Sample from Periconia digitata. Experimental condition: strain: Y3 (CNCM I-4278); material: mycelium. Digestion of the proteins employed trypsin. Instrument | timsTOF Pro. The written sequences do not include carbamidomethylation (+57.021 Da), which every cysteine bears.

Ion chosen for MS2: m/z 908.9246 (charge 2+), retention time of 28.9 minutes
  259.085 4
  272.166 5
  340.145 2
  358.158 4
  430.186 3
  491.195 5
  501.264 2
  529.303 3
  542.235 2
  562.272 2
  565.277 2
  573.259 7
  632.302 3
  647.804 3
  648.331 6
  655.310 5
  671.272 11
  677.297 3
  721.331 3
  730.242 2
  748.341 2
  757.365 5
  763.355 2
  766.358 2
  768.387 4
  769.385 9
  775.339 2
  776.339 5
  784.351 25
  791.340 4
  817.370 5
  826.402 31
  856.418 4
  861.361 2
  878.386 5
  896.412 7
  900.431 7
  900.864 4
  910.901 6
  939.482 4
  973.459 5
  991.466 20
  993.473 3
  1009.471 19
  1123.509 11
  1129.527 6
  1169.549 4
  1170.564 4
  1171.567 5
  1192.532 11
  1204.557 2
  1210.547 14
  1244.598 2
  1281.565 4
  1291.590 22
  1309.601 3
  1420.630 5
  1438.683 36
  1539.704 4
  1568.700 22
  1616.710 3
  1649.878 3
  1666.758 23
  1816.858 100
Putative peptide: IATQSFDDIGPVGEDPR (prob. 99%)
PTMs: none | Elemental formula: C78H121N21O29 | Monoisotopic mass: 1815.8639 Da | Intensity explained: 40% | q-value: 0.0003 | Protein match: Peptidase M20 dimerisation domain-containing protein (PDIGIT_LOCUS3842, A0A9W4U9T8) | Protein positions: 100-116 | Measured neutral mass: 1815.835 Da | Order not shown by the fragments: I1-T3, Q4-S5, P11-V12, G13-D15, P16-R17
Peak assignments:
- prec+, 1816.858
- y8+, 826.402
- b9+, 991.466
- y7+, 769.385
- y5+, 573.259
- prec-NH3++, 900.431
- b6+, 648.331
- y6-NH3+, 655.310
- y2+, 272.166
- b9-H2O+, 973.459
- b8+, 878.386
- y11+, 1169.549
- y9+, 939.482
- b7+, 763.355
- b8-NH3+, 861.361
- b12+, 1244.598
- b5+, 501.264
- y14++, 766.358